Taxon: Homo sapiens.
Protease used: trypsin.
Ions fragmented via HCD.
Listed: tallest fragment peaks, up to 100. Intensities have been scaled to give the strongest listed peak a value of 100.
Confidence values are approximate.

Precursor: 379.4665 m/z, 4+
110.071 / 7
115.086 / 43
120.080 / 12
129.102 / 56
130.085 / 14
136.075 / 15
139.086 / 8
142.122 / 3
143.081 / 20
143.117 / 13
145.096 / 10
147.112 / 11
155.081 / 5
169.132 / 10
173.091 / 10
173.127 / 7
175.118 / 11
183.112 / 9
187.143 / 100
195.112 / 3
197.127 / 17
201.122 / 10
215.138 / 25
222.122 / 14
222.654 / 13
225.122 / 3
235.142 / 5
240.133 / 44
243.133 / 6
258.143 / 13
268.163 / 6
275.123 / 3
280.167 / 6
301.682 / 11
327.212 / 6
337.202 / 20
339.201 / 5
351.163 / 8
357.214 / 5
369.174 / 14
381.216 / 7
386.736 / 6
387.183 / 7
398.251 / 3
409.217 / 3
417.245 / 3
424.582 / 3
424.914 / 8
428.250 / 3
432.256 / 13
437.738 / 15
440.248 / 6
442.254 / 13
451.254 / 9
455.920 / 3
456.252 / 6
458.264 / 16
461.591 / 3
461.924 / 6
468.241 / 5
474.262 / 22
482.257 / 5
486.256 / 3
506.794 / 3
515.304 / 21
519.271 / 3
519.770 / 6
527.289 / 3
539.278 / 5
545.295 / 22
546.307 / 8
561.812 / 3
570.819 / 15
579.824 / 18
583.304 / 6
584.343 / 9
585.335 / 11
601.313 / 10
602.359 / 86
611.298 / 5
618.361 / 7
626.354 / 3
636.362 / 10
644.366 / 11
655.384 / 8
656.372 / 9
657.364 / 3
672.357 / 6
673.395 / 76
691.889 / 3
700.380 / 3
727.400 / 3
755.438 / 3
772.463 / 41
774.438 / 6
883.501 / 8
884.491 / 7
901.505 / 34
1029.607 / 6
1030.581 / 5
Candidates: {"AATLEKEVAGLREK": "firm, 99%"}
Modifications: none
Elemental formula: C65H115N19O22
Mass error: -6.3 ppm
Share of listed intensity explained: 67%
Bonds covered: 10 of 13
Source protein: Tuftelin (TUFT1, Q9NNX1)
Species: Homo sapiens
What each peak is: 147.11 -> y1 +K; 432.26 -> y3 +RE; 602.36 -> y5 +GL; 301.68 -> y5(2+); 673.40 -> y6 +A; 337.20 -> y6(2+); 772.46 -> y7 +V; 386.74 -> y7(2+); 901.51 -> y8 +E; 451.25 -> y8(2+); 1029.61 -> y9 +K; 515.30 -> y9(2+); 579.82 -> y10(2+) +E; 636.36 -> y11(2+) +L; 424.58 -> y11(3+); 458.26 -> y12(3+) +T; 143.08 -> b2 +AA; 357.21 -> b4 +TL; 486.26 -> b5 +E; 129.10 -> y1-H2O; 130.09 -> y1-NH3; 258.14 -> y2-H2O; 584.34 -> y5-H2O; 585.34 -> y5-NH3; 655.38 -> y6-H2O; 656.37 -> y6-NH3; 755.44 -> y7-NH3; 883.50 -> y8-H2O; 884.49 -> y8-NH3; 442.25 -> y8-H2O(2+); 506.79 -> y9-NH3(2+); 570.82 -> y10-H2O(2+); 339.20 -> b4-H2O; 468.24 -> b5-H2O; 115.09 -> a2; 145.10 -> internal-AT-CO; 155.08 -> internal-AT-H2O; 173.09 -> internal-AT; 187.14 -> internal-TL-CO; 197.13 -> internal-TL-H2O; 215.14 -> internal-TL; 225.12 -> internal-LE-H2O; 243.13 -> internal-LE; 327.21 -> internal-GLR; 369.17 -> internal-EKE-H2O; 387.18 -> internal-EKE; 398.25 -> internal-AGLR; 428.25 -> internal-KEVA; 456.25 -> internal-GLRE